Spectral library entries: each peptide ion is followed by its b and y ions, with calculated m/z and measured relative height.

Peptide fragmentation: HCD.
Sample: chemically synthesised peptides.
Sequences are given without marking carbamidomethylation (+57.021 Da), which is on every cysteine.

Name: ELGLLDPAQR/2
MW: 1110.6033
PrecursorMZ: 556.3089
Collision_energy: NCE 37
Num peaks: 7
175.119 256 y1
243.134 73 b2
300.155 78 b3
471.267 999 y4
586.294 104 y5
699.378 156 y6
869.484 161 y8

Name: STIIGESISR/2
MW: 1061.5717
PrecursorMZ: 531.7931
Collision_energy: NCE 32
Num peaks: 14
175.119 29 y1
189.087 116 b2
262.151 25 y2
302.171 128 b3
375.235 19 y3
381.211 16 y7++
415.255 17 b4
437.753 12 y8++
462.267 116 y4
472.277 4 b5
591.310 96 y5
648.331 999 y6
761.415 711 y7
874.499 193 y8

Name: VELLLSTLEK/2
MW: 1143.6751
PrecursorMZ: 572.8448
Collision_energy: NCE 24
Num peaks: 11
147.113 121 y1
229.118 970 b2
342.202 544 b3
455.286 231 b4
458.789 113 y8++
490.287 71 y4
577.319 320 y5
690.403 619 y6
803.487 417 y7
916.571 999 y8
1045.614 73 y9

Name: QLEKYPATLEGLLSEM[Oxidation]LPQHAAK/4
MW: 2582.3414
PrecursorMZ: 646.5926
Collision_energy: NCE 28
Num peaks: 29
147.113 249 y1
218.150 127 y2
242.150 116 b2
289.187 99 y3
326.182 115 y6++
371.193 65 b3
426.246 180 y4
466.248 106 b8++
520.763 71 y9++
522.790 118 b9++
554.305 92 y5
564.279 538 y10++
615.822 120 b11++
620.821 466 y11++
641.340 272 y18+++
651.357 999 y6
662.351 109 b5
677.363 151 y12++
705.874 777 y13++
738.393 90 y20+++
764.441 373 y7
770.395 691 y14++
772.422 158 b14++
781.407 112 y21+++
826.937 156 y15++
830.441 168 b7
877.461 219 y16++
911.477 160 y8
1127.551 116 y10

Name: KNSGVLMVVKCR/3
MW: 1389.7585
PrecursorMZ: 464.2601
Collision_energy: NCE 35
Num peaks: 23
175.119 999 y1
232.126 32 y3++
281.660 115 y4++
330.177 95 b3
331.194 113 y5++
335.150 205 y2
387.199 63 b4
396.715 87 y6++
453.257 141 y7++
463.245 610 y3
464.768 243 b9++
486.267 320 b5
531.302 54 y9++
562.313 927 y4
574.818 108 y10++
599.351 394 b6
631.839 129 y11++
661.381 648 y5
730.392 182 b7
792.422 378 y6
829.460 53 b8
905.506 226 y7
1061.596 28 y9

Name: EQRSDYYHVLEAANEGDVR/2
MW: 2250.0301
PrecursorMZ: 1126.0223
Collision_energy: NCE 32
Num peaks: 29
175.119 165 y1
258.108 21 b2
274.187 999 y2
414.210 56 b3
446.236 68 y4
575.278 35 y5
616.269 281 b5
689.321 24 y6
710.828 36 b11++
746.347 25 b12++
760.358 35 y7
831.396 160 y8
942.395 28 b7
960.438 59 y9
989.432 72 b17++
997.472 29 y17++
1061.501 232 y18++
1073.522 91 y10
1079.454 47 b8
1172.591 63 y11
1178.522 25 b9
1291.607 50 b10
1309.650 74 y12
1420.649 55 b11
1472.713 42 y13
1635.776 165 y14
1805.809 60 b15
1837.835 28 y16
1977.857 202 b17

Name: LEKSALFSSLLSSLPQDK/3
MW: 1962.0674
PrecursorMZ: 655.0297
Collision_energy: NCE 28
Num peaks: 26
147.113 70 y1
243.134 69 b2
262.140 64 y2
390.198 15 y3
395.229 23 b7++
438.745 37 b8++
444.245 42 y8++
482.261 61 b9++
487.251 818 y4
529.298 16 b5
538.803 61 b10++
595.345 22 b11++
600.335 190 y5
638.861 40 b12++
642.382 98 b6
687.367 393 y6
774.399 999 y7
789.451 101 b7
860.978 17 y16++
876.483 80 b8
887.483 560 y8
963.515 187 b9
1000.567 38 y9
1076.599 216 b10
1087.599 19 y10
1174.631 19 y11

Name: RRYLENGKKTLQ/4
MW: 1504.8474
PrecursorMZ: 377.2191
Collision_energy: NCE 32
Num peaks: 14
147.076 921 y1
157.108 114 b2++
260.160 147 y2
295.182 303 b4++
359.703 642 b5++
382.556 277 b9+++
398.556 117 y10+++
416.239 241 b10+++
416.725 424 b6++
445.236 489 b7++
453.933 178 b11+++
509.283 999 b8++
573.331 644 b9++
889.464 214 b7

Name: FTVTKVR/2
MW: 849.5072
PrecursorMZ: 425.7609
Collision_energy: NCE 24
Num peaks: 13
175.119 69 y1
249.123 397 b2
252.169 23 y4++
274.187 54 y2
301.703 389 y5++
348.192 10 b3
352.227 508 y6++
402.282 153 y3
449.239 26 b4
503.330 728 y4
602.398 999 y5
676.403 17 b6
703.446 290 y6

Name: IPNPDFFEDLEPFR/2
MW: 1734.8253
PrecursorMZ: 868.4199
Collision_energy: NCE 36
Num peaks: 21
175.119 235 y1
211.144 273 b2
322.187 35 y2
325.187 160 b3
419.240 999 y3
422.240 11 b4
537.267 42 b5
548.283 172 y4
661.367 938 y5
684.335 9 b6
706.330 116 y11++
776.394 430 y6
811.878 14 y13++
905.436 489 y7
1052.505 579 y8
1075.473 12 b9
1199.573 696 y9
1314.600 303 y10
1411.653 995 y11
1525.696 193 y12
1622.749 44 y13

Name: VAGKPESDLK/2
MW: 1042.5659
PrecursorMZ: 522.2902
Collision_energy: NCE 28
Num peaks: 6
147.113 260 y1
171.113 523 b2
228.134 85 b3
816.446 146 y7
873.468 999 y8
897.468 100 b9

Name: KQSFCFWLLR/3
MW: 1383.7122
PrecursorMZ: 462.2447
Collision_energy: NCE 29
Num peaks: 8
175.119 289 y1
288.203 340 y2
401.287 948 y3
491.261 216 b4
587.366 999 y4
651.292 314 b5
734.435 326 y5
798.360 247 b6

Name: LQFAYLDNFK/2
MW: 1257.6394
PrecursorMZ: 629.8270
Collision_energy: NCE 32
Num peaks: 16
147.113 45 y1
242.150 999 b2
294.181 79 y2
389.218 146 b3
400.203 15 y6++
408.224 251 y3
460.255 25 b4
509.256 6 y8++
523.251 288 y4
573.285 3 y9++
623.319 6 b5
636.335 299 y5
799.398 386 y6
870.436 384 y7
1017.504 932 y8
1145.563 19 y9

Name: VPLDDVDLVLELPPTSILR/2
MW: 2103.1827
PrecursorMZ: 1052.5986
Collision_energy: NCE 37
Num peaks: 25
175.119 167 y1
197.128 176 b2
288.203 36 y2
310.213 44 b3
401.287 17 y3
425.239 60 b4
488.319 32 y4
540.266 320 b5
589.367 17 y5
639.335 53 b6
686.420 97 y6
754.362 178 b7
783.472 999 y7
867.446 114 b8
896.556 390 y8
966.514 26 b9
1025.599 304 y9
1138.683 565 y10
1237.751 320 y11
1350.836 192 y12
1465.862 238 y13
1564.931 61 y14
1679.958 45 y15
1794.985 49 y16
1908.069 35 y17